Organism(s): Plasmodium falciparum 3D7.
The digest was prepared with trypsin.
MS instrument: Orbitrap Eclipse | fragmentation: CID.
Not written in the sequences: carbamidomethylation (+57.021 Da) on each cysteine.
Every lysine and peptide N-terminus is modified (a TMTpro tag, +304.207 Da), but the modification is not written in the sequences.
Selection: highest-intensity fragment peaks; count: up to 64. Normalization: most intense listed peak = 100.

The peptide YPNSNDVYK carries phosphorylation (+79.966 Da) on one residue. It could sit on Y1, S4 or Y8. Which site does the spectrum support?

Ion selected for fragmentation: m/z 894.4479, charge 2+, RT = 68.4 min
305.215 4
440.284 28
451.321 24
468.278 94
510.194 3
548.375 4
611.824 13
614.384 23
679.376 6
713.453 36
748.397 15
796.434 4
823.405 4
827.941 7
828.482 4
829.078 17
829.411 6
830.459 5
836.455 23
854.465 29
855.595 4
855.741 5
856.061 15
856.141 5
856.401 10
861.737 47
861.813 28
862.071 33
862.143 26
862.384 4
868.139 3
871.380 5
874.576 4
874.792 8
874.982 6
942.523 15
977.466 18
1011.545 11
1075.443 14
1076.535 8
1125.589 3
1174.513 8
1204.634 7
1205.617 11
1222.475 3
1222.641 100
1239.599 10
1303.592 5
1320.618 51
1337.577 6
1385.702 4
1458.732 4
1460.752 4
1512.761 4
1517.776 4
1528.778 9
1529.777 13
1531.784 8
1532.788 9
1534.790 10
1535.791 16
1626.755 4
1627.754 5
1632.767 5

The site is S4, and the peptide is written YPNS(+79.97)NDVYK. Evidence: b1 at 468.278, b3 at 679.376 and y8 at 1320.618. Fits S4. Does not fit Y1. Judged by y2 at 614.384, y3 at 713.453 and y5 at 942.523, the fit is to S4 and not to Y8.

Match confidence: 99%
Annotated peaks:
  1222.641 y8-H3PO4
  468.278 b1
  1320.618 y8
  713.453 y3
  440.284 a1
  451.321 y1
  614.384 y2
  977.466 b6-H3PO4
  748.397 b4-H3PO4
  942.523 y5
  1075.443 b6
  611.824 y8-H3PO4^2
  1011.545 y6-H3PO4
  1239.599 b8-H3PO4
  1174.513 b7
  1076.535 b7-H3PO4
  679.376 b3
  1337.577 b8
  1303.592 y8-NH3
  305.215 tag ion
  828.482 y4
  1125.589 y7-H3PO4